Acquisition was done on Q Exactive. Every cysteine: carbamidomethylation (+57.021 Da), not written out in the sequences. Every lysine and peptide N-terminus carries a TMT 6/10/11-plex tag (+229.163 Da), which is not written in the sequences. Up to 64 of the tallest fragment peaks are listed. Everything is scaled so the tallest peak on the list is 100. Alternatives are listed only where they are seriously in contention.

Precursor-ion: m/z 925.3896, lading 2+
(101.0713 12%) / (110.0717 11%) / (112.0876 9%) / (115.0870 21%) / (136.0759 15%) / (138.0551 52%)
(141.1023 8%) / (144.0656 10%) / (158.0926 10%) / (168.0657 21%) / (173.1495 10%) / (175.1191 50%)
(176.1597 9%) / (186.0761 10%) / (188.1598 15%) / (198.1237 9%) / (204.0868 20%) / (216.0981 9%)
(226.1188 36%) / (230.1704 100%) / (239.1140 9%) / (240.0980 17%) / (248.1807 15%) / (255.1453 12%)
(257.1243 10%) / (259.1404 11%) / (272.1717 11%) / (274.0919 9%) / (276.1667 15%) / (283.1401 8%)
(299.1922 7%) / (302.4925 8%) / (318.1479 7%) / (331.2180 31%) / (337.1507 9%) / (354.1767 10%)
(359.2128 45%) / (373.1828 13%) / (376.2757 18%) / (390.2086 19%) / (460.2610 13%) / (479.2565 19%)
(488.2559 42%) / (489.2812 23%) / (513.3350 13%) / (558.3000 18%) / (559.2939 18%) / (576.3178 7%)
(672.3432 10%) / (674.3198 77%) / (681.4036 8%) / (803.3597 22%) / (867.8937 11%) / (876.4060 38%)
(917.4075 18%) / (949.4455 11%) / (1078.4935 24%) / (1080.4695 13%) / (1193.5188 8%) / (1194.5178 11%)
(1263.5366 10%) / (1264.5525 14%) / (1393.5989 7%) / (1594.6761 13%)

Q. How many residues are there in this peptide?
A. It has 13 residues.

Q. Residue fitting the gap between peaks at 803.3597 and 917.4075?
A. The separation is 114.0478, consistent with asparagine (N) at residue mass 114.0429.

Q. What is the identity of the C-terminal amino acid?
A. That is arginine (R).

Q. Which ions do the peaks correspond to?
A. 230.1704 -> cleaved tag, 674.3198 -> b4+, 175.1191 -> y1+, 359.2128 -> b1+, 488.2559 -> b2+, 876.4060 -> precursor-H3PO4++, 331.2180 -> a1+, 1078.4935 -> y9-H3PO4+, 489.2812 -> y4+, 803.3597 -> b5+, 390.2086 -> y3+, 559.2939 -> b3+, 917.4075 -> b6+, 558.3000 -> y5-H3PO4+, 276.1667 -> y2+, 136.0759 -> imm Y, 1264.5525 -> y11-H3PO4+, 460.2610 -> a2+, 1080.4695 -> b7+, 373.1828 -> y3-NH3+, 949.4455 -> y8-H3PO4+, 1194.5178 -> b8+, 259.1404 -> y2-NH3+, 158.0926 -> y1-NH3+, 672.3432 -> y6-H3PO4+, 1263.5366 -> b9-H3PO4+, 112.0876 -> imm R-NH3, 216.0981 -> internal NT, 1193.5188 -> y10-H3PO4+, 1393.5989 -> y12-H3PO4+

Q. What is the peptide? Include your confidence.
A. EEADENYNS[Phospho]VNTR
P(correct): 0.99
Alternatives: none